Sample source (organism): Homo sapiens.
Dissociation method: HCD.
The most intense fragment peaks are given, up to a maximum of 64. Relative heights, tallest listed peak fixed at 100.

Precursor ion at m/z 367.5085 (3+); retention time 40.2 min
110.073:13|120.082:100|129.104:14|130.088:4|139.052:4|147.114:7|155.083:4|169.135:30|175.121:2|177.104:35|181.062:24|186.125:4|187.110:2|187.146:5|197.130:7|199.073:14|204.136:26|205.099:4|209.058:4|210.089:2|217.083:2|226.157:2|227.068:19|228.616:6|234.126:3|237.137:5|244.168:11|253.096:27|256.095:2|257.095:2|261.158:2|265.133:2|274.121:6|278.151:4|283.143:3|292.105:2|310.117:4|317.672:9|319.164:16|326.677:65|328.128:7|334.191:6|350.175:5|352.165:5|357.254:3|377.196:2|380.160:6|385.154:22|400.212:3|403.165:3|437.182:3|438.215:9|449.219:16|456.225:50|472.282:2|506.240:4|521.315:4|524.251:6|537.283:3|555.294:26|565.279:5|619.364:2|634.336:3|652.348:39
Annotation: 147.114 is y(1) +K; 204.136 is y(2) +G; 319.164 is y(3) +D; 456.225 is y(4) +H; 228.616 is y(4)^2; 555.294 is y(5) +V; 278.151 is y(5)^2; 652.348 is y(6) +P; 326.677 is y(6)^2; 400.212 is y(7)^2 +F; 129.104 is y(1)-H2O; 130.088 is y(1)-NH3; 186.125 is y(2)-H2O; 187.110 is y(2)-NH3; 438.215 is y(4)-H2O; 537.283 is y(5)-H2O; 634.336 is y(6)-H2O; 317.672 is y(6)-H2O^2; 227.068 is b(2)-H2O; 217.083 is a(2); 169.135 is int PV-CO; 177.104 is int GF-CO; 197.130 is int PV; 205.099 is int GF; 237.137 is int VH; 253.096 is int HD; 310.117 is int HDG; 334.191 is int PVH; 352.165 is int VHD; 449.219 is int PVHD; 506.240 is int PVHDG; 110.073 is H immonium; 120.082 is F immonium
First choice: EDGFPVHDGK (0.99)
Modified residues: none; Formula: C48H69N13O17; Share of listed intensity explained: 78%; Bonds covered: 7 of 9; Residues the ladder does not order: E1-G3